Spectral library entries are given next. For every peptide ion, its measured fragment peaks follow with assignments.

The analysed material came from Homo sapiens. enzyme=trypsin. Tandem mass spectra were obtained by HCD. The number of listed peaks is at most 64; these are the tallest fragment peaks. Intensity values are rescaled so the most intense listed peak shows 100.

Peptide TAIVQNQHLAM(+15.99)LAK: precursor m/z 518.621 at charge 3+
{110.072, 9%} [imm(H)]
{117.103, 4%}
{120.081, 4%}
{129.103, 22%} [y1-H2O]
{130.087, 13%} [y1-NH3]
{145.097, 100%} [a2]
{147.113, 19%} [y1]
{149.045, 5%}
{157.134, 9%} [int. AI-CO]
{173.092, 55%} [b2]
{173.128, 5%}
{175.119, 6%}
{185.129, 7%} [int. AI]
{185.165, 28%} [int. IV-CO]
{200.140, 5%} [y2-H2O]
{211.108, 6%}
{213.160, 9%} [int. IV]
{218.150, 18%} [y2]
{225.099, 5%}
{226.083, 7%}
{228.134, 14%} [int. VQ]
{241.155, 8%}
{243.109, 6%} [int. QN]
{249.098, 4%}
{268.166, 6%} [b3-H2O]
{281.051, 12%}
{286.177, 11%} [b3]
{299.062, 33%}
{331.234, 9%} [y3]
{344.977, 7%}
{414.272, 7%} [y4-CH4SO]
{415.038, 5%}
{469.730, 4%}
{478.272, 7%} [y4]
{485.309, 15%} [y5-CH4SO]
{491.201, 6%}
{521.279, 5%} [y9^2+]
{544.306, 17%}
{544.801, 26%}
{549.307, 16%} [y5]
{568.292, 5%}
{576.303, 19%}
{576.800, 26%} [y10-NH3^2+]
{585.314, 6%} [y10^2+]
{598.393, 14%} [y6-CH4SO]
{602.844, 14%} [y11-CH4SO^2+]
{604.282, 6%}
{634.843, 17%} [y11^2+]
{659.386, 7%} [y12-CH4SO^2+]
{662.392, 12%} [y6]
{675.323, 7%}
{691.387, 8%} [y12^2+]
{692.380, 6%}
{720.379, 7%}
{735.451, 14%} [y7-CH4SO]
{758.358, 5%}
{799.449, 15%} [y7]
{822.358, 5%}
{887.416, 4%}
{977.555, 13%} [y9-CH4SO]
{1015.509, 7%}
{1041.553, 10%} [y9]
{1051.538, 5%}
{1088.584, 5%}
Estimated confidence: 0.99

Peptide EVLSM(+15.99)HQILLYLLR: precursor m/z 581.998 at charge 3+
{110.072, 15%} [imm(H)]
{129.102, 7%}
{136.076, 30%} [imm(Y)]
{138.092, 6%}
{156.102, 7%}
{173.129, 22%}
{175.119, 36%} [y1]
{183.113, 51%}
{199.181, 13%} [int. IL-CO]
{201.124, 65%} [a2]
{211.109, 9%} [b2-H2O]
{227.176, 8%} [int. IL]
{229.118, 12%} [b2]
{249.161, 11%} [int. LY-CO]
{266.126, 15%} [int. HQ]
{271.177, 14%} [y2-NH3]
{274.014, 7%}
{277.155, 12%} [int. LY]
{284.010, 21%}
{285.102, 6%} [int. M(+15.99)H]
{288.204, 20%} [y2]
{290.126, 6%}
{294.952, 6%}
{297.031, 6%}
{315.041, 32%}
{324.193, 9%} [b3-H2O]
{349.688, 10%}
{351.215, 7%}
{372.135, 6%} [int. SM(+15.99)H]
{384.261, 6%} [y3-NH3]
{390.239, 8%} [int. LLY]
{401.288, 35%} [y3]
{436.198, 6%}
{454.736, 12%}
{471.988, 13%}
{496.995, 12%}
{500.194, 19%} [int. SM(+15.99)HQ]
{547.326, 8%} [y4-NH3]
{549.280, 11%}
{564.352, 100%} [y4]
{567.346, 7%}
{568.255, 6%}
{584.865, 13%} [y9^2+]
{585.282, 17%}
{613.275, 13%}
{662.369, 6%}
{667.329, 8%}
{677.436, 98%} [y5]
{682.428, 11%}
{685.352, 16%}
{702.400, 7%}
{712.350, 6%}
{726.360, 8%}
{726.942, 6%}
{759.387, 8%}
{790.519, 67%} [y6]
{823.378, 23%} [b7-H2O]
{903.603, 41%} [y7]
{936.461, 28%} [b8-H2O]
{961.470, 6%}
{1014.650, 6%}
{1031.665, 32%} [y8]
{1049.554, 8%} [b9-H2O]
{1168.726, 11%} [y9]
Estimated confidence: 0.99

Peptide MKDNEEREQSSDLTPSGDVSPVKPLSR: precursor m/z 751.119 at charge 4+
{129.103, 64%}
{157.097, 7%} [int. PS-CO]
{169.134, 9%} [int. PV-CO]
{175.119, 10%} [y1]
{185.092, 9%} [int. PS]
{197.129, 6%} [int. PV]
{260.143, 9%} [b2]
{284.160, 4%} [int. VSP]
{300.696, 4%} [y5^2+]
{325.224, 6%} [int. PVK]
{339.132, 5%}
{357.140, 58%} [int. PSGD]
{375.169, 7%} [b3]
{398.756, 40%} [y7^2+]
{428.218, 7%}
{442.273, 26%} [y8^2+]
{446.918, 5%} [y13^3+]
{455.263, 4%} [y4-NH3]
{456.210, 10%} [int. PSGDV]
{458.187, 5%}
{472.289, 84%} [y4]
{482.803, 5%} [y9-H2O^2+]
{491.807, 21%} [y9^2+]
{525.235, 7%}
{543.243, 12%} [int. PSGDVS]
{577.831, 5%} [y11^2+]
{600.383, 35%} [y5]
{621.348, 12%} [y12^2+]
{660.874, 5%} [y13-H2O^2+]
{669.873, 72%} [y13^2+]
{699.454, 15%} [y6]
{703.298, 5%}
{716.310, 5%}
{716.796, 6%}
{720.398, 15%} [y14^2+]
{725.301, 23%} [b12^2+]
{747.119, 4%}
{766.836, 5%}
{767.836, 6%}
{773.323, 6%} [b13-NH3^2+]
{781.841, 13%} [b13^2+]
{796.505, 100%} [y7]
{814.848, 4%}
{823.359, 11%} [b14-H2O^2+]
{832.362, 23%} [b14^2+]
{883.537, 59%} [y8]
{901.366, 6%}
{914.775, 6%} [y25^3+]
{982.605, 17%} [y9]
{1010.436, 12%} [b18^2+]
{1075.427, 6%}
{1154.646, 5%} [y11]
{1160.504, 4%} [b9]
{1190.459, 15%}
{1191.448, 6%}
{1241.687, 8%} [y12]
{1303.544, 5%}
{1338.741, 25%} [y13]
{1386.580, 5%}
{1404.597, 9%}
{1449.583, 5%} [b12]
{1645.729, 5%} [b14-H2O]
{1646.709, 5%} [b14-NH3]
{1663.736, 6%} [b14]
Estimated confidence: 0.98